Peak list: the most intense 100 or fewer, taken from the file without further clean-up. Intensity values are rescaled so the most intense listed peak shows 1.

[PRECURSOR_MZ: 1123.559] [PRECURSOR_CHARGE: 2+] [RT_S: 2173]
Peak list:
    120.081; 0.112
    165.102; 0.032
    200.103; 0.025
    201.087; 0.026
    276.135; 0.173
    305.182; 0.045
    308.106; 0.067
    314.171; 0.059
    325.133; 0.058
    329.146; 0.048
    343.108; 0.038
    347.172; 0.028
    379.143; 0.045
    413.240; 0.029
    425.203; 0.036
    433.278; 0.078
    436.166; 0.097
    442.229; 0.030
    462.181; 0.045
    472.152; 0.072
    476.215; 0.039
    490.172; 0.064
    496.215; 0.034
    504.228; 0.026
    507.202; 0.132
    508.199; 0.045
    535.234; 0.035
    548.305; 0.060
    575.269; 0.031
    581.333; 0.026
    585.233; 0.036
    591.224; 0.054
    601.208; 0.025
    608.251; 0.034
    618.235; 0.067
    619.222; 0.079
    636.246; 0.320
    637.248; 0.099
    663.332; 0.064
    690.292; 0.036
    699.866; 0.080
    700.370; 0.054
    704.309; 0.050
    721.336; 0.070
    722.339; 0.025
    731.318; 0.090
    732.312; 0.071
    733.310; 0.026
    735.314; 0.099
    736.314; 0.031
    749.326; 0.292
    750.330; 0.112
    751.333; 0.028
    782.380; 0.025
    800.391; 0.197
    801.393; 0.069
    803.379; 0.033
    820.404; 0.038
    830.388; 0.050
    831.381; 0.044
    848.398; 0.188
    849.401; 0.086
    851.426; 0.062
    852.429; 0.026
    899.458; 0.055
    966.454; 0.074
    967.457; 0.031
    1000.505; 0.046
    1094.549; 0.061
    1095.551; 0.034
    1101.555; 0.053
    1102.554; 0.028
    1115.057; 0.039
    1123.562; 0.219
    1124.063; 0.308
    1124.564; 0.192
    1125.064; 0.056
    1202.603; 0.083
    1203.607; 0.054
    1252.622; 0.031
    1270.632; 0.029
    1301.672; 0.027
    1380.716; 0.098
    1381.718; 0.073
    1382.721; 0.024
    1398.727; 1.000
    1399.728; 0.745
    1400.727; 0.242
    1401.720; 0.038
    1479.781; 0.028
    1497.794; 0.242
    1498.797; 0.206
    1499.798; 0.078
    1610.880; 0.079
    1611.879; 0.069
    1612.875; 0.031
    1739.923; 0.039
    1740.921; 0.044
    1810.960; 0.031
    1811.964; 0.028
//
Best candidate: C[Carbamidomethyl]FQAEIVPVTTTVHDDKGTK (very strong, 99%)
Mods: carbamidomethylation on C1 | Calculated mass: 2245.1049 Da | Explained intensity: 85% | Taxon: Homo sapiens
Fragment assignments: 120.081 (imm. F), 200.103 (QA internal), 201.087 (AE internal), 276.135 (FQ internal), 305.182 (y3), 308.106 (b2), 314.171 (AEI internal), 329.146 (QAE internal), 347.172 (FQA internal), 413.240 (AEIV internal), 433.278 (y4), 436.166 (b3), 442.229 (QAEI internal), 476.215 (FQAE internal), 490.172 (b4-NH3), 496.215 (HDDK internal), 507.202 (b4), 548.305 (y5), 608.251 (a5), 618.235 (b5-H2O), 619.222 (b5-NH3), 636.246 (b5), 637.248 (b5 iso1), 663.332 (y6), 699.866 (y13++), 700.370 (y13++ iso1), 721.336 (a6), 722.339 (a6 iso1), 731.318 (b6-H2O), 749.326 (b6), 750.330 (b6 iso1), 751.333 (b6 iso2), 782.380 (y7-H2O), 800.391 (y7), 801.393 (y7 iso1), 820.404 (a7), 830.388 (b7-H2O), 848.398 (b7), 849.401 (b7 iso1), 899.458 (y8), 1000.505 (y9), 1101.555 (y10), 1102.554 (y10 iso1), 1115.057 (precursor-NH3++), 1123.562 (precursor++), 1124.063 (precursor++ iso1), 1124.564 (precursor++ iso2), 1125.064 (precursor++ iso3), 1202.603 (y11), 1203.607 (y11 iso1), 1301.672 (y12), 1380.716 (y13-H2O), 1381.718 (y13-H2O iso1), 1382.721 (y13-H2O iso2), 1398.727 (y13), 1399.728 (y13 iso1), 1400.727 (y13 iso2), 1401.720 (y13 iso3), 1479.781 (y14-H2O), 1497.794 (y14), 1498.797 (y14 iso1), 1499.798 (y14 iso2), 1610.880 (y15), 1611.879 (y15 iso1), 1612.875 (y15 iso2), 1739.923 (y16), 1740.921 (y16 iso1), 1810.960 (y17), 1811.964 (y17 iso1)

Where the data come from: Taxonomy: Homo sapiens. For these spectra the fragmentation method was HCD.